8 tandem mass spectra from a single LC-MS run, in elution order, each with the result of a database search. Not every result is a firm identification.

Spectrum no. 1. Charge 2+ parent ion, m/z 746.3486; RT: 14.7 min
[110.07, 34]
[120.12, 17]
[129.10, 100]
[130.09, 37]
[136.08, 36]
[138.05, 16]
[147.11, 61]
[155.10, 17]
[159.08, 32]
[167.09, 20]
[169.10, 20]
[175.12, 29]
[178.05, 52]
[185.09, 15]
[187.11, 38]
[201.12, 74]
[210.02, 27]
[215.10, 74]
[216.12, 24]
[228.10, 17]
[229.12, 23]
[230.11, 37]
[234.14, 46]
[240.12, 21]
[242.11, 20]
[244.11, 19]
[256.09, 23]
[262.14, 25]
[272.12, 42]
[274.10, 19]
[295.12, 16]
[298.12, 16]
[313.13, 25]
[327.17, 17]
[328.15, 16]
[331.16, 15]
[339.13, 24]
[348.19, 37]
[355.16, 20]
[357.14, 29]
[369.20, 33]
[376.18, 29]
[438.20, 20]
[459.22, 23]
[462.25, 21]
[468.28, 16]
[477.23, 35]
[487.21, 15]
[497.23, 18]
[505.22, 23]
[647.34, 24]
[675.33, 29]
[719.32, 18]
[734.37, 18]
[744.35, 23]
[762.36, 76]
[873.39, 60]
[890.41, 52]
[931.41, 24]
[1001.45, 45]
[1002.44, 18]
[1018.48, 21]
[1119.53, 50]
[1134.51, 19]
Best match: VDGTTQQS(fo)GIENSK
Assignment confidence: very likely
Peak labels:
a2	187.11
b2	215.10
y2	234.14
DGT-H2O internal	256.09
b3	272.12
DGT internal	274.10
y3-NH3	331.16
y3	348.19
b4-H2O	355.16
y4-H2O	459.22
y4	477.23
y6	647.34
y7-H2O	744.35
y7	762.36
y8-NH3	873.39
y8	890.41
y9-NH3	1001.45
y9	1018.48
y10	1119.53

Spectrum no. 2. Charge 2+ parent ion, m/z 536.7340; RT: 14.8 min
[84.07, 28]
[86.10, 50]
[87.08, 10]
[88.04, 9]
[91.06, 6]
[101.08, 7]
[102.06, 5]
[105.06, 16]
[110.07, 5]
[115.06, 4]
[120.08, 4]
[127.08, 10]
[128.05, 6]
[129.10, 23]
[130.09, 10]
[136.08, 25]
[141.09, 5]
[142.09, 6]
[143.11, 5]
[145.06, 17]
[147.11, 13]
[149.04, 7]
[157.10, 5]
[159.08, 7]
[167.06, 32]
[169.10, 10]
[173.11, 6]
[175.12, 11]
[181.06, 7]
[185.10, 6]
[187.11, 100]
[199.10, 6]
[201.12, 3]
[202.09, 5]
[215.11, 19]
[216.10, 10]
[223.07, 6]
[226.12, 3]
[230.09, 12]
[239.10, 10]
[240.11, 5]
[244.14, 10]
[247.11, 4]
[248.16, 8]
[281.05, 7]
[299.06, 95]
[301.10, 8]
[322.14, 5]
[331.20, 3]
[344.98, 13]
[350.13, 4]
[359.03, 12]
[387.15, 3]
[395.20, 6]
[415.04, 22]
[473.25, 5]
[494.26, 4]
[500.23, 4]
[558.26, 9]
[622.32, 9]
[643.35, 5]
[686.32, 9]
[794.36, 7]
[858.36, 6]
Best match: DVD(cam)GAYM(ox)TK
Assignment confidence: likely
Peak labels:
a1	88.04
y1-NH3	130.09
imm(Y)	136.08
a2	187.11
y2	248.16
y3-CH4SO	331.20
b3	387.15
y3	395.20
y4-CH4SO	494.26
y4	558.26
y6-CH4SO	622.32
y6	686.32
y7-CH4SO	794.36
y7	858.36

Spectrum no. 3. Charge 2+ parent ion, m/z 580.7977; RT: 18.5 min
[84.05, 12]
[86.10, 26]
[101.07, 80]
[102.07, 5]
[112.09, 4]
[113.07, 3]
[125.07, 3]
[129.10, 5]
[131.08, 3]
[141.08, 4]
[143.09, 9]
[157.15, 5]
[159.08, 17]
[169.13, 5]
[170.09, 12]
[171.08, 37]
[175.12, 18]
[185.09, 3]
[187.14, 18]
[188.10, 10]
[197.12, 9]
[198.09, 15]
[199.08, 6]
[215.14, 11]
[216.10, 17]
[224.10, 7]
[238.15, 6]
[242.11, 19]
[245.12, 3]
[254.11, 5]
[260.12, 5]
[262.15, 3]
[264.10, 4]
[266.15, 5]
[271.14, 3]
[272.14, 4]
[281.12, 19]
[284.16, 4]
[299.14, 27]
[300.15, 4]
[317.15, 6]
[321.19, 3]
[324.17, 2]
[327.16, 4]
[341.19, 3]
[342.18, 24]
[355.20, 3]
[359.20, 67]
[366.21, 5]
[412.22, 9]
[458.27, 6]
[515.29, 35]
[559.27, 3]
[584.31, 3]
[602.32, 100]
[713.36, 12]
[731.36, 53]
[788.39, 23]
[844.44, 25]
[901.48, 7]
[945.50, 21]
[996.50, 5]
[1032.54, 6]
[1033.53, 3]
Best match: no confident match

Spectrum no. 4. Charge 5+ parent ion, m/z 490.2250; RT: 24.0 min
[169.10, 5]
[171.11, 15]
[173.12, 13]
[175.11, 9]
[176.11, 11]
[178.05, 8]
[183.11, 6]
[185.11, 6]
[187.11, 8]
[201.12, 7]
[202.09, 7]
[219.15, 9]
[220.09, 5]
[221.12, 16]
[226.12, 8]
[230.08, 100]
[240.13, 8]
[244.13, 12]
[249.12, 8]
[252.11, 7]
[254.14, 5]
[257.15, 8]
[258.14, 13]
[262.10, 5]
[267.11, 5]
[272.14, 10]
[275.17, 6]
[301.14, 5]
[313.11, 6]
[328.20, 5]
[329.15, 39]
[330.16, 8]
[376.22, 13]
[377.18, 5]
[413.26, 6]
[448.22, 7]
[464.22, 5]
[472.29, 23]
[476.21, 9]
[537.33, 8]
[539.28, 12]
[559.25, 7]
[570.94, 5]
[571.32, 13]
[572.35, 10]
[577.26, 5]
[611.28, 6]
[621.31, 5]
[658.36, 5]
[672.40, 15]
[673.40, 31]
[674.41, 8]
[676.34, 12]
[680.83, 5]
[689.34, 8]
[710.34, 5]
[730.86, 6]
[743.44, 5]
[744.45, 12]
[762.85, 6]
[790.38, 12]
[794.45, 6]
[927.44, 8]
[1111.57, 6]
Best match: (cam)-GDVFTC(cam)SVM(ox)HEALHNHYTQK
Assignment confidence: likely
Other possibilities: GD(cam)VFTC(cam)SVM(ox)HEALHNHYTQK, long shot
Peak labels for the first candidate:
SV internal	187.11
b2	230.08
FT internal	249.12
y2-NH3	258.14
HE internal	267.11
b3	329.15
y3	376.22
a4	448.22
y7(2+)	464.22
b4	476.21
y4	539.28
b5-H2O	559.25
y14(3+)	570.94
b5	577.26
y5	676.34
y11-NH3(2+)	680.83
y11(2+)	689.34
y12-CH4SO(2+)	730.86
y12(2+)	762.85
y6	790.38
y7	927.44
y9	1111.57

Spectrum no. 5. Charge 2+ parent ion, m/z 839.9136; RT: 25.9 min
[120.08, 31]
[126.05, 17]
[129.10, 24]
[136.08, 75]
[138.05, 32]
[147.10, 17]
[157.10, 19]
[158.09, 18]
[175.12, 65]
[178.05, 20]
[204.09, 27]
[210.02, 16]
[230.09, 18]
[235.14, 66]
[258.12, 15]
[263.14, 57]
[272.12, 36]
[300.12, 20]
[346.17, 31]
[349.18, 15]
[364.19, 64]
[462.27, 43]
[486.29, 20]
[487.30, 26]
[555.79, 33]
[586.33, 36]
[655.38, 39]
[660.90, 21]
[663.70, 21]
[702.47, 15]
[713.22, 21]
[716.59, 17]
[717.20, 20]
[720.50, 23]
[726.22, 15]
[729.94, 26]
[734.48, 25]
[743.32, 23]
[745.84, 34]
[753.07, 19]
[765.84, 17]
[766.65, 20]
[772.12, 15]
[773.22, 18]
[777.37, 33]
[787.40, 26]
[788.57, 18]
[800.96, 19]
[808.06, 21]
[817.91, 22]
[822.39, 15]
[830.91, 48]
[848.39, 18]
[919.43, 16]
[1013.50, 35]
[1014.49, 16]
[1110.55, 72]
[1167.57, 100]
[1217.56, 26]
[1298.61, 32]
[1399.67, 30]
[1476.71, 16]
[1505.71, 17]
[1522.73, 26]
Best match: VYTMGPPRE(cam)ELSSR
Assignment confidence: long shot
Other possibilities: VYTMGPPREE(cam)LSSR, long shot
Peak labels for the first candidate:
imm(Y)	136.08
y1-NH3	158.09
y1	175.12
a2	235.14
b2	263.14
b3-H2O	346.17
y3	349.18
b3	364.19
y4	462.27
y9-NH3(2+)	555.79
y6	777.37
precursor-H2O(2+)	830.91
y8-NH3	1013.50
y9-NH3	1110.55
y10-NH3	1167.57
b10	1217.56
y11-NH3	1298.61
b12-H2O	1399.67

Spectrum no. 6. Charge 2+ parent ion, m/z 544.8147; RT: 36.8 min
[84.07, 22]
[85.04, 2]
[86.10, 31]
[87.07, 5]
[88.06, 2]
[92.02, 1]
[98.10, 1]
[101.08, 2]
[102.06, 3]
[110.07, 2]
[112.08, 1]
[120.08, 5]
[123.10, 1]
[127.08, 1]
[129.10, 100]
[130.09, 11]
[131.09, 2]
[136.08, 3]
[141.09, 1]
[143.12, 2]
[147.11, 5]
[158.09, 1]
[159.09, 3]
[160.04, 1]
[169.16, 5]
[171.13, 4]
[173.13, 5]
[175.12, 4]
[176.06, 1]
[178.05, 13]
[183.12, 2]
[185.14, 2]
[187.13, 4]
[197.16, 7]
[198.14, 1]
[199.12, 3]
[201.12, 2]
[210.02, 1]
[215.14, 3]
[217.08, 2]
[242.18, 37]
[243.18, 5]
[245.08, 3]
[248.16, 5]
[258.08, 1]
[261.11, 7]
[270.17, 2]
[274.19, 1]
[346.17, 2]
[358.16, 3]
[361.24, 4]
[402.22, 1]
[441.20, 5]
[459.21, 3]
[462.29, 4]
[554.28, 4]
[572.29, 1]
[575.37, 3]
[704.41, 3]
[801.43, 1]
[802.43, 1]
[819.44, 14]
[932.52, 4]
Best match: no peptide assigned

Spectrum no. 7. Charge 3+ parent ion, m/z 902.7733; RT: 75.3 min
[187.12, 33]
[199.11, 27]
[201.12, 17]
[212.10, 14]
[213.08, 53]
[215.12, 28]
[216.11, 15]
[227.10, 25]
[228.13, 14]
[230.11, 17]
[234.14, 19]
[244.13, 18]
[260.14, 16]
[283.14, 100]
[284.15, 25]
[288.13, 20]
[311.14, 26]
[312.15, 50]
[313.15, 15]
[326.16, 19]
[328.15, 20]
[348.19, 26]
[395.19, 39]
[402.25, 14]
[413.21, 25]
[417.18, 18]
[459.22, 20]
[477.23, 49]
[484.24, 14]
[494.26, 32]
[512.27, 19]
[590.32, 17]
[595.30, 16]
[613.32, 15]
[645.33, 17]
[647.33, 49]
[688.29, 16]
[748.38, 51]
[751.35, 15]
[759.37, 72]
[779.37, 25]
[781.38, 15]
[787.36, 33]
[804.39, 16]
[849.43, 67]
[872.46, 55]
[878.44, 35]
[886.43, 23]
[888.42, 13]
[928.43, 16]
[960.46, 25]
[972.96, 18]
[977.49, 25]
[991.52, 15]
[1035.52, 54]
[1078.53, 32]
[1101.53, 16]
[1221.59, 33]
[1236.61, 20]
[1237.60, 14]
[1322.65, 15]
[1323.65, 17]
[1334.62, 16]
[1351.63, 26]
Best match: DGRDHIIGVVGSSM(ox)PLIGDHQDEDK
Assignment confidence: long shot
Other possibilities: PEVADTC(cam)SLASPASVC(cam)RTQHLHLR at M+1, long shot
Peak labels for the first candidate:
y2-H2O	244.13
b3-H2O	311.14
b12-NH3(2+)	595.30
b13(2+)	647.33

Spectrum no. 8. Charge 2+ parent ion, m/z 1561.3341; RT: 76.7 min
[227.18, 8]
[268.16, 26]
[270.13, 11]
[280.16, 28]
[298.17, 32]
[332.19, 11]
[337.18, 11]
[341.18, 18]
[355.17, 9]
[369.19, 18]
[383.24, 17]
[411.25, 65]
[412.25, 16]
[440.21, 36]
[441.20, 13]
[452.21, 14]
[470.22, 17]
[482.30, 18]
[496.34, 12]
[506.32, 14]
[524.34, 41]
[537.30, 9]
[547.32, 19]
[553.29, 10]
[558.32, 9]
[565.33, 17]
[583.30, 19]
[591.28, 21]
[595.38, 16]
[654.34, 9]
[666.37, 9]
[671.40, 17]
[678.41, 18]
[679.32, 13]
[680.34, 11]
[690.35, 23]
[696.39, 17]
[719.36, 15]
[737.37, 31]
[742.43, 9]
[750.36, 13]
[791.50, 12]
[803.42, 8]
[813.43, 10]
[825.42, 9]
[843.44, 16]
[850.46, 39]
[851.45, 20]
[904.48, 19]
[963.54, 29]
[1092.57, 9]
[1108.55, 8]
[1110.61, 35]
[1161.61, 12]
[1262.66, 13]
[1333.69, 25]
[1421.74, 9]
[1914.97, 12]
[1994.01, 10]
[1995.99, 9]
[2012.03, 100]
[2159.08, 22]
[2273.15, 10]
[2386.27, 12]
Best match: (cam)-DPVAPTVLIFPPAADQVATGTVTIVC(cam)VANK
Assignment confidence: long shot
Other possibilities: D(cam)PVAPTVLIFPPAADQVATGTVTIVC(cam)VANK, long shot
Peak labels for the first candidate:
PVA internal	268.16
PTV-H2O internal	280.16
PTV internal	298.17
y3	332.19
PPAA internal	337.18
a3	341.18
PTVL internal	411.25
b4	440.21
PPAAD internal	452.21
PTVLI internal	524.34
PVAPTV internal	565.33
y5	591.28
PTVLIF internal	671.40
y6	690.35
b7-H2O	719.36
b7	737.37
y7	803.42
b8	850.46
y8	904.48
b9	963.54
b10	1110.61
y11	1161.61
y12	1262.66
y13	1333.69
y19	1914.97
y20-H2O	1994.01
y20	2012.03
y21	2159.08

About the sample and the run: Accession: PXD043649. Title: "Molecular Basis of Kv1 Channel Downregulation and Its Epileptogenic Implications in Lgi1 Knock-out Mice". The sample was taken from Mus musculus. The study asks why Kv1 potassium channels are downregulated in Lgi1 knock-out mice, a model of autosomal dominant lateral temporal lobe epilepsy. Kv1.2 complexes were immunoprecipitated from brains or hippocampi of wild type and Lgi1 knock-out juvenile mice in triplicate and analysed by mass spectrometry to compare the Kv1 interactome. Proteolytic enzyme: trypsin. Instrument: Q Exactive.